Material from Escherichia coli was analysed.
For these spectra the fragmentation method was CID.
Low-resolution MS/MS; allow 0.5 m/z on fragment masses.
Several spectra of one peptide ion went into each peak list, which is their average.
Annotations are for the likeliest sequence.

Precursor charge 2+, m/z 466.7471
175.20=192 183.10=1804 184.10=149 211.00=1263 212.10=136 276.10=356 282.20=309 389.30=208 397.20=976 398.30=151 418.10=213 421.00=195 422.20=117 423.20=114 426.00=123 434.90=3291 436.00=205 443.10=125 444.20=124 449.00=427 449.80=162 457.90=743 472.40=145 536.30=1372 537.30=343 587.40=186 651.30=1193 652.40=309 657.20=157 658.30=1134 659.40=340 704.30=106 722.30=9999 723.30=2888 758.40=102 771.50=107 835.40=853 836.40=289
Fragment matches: 183.10 a2 | 211.00 b2 | 276.10 y2 | 282.20 b3 | 389.30 y3 | 397.20 b4 | 398.30 b4 M+1 | 418.10 y7(2+) | 457.90 parent-H2O(2+) | 536.30 y4 | 537.30 y4 M+1 | 651.30 y5 | 652.40 y5 M+1 | 722.30 y6 | 723.30 y6 M+1 | 758.40 b7 | 835.40 y7 | 836.40 y7 M+1
Candidates, best first:
  PIADM[Oxidation]LTR: near certain, 99%
Modifications: oxidation on M5
Elemental formula: C39H69N11O13S
Calculated monoisotopic mass: 931.4797 Da
Bonds covered: 7 of 7
Protein's organism: Escherichia coli
Order not fixed by the main ion series: none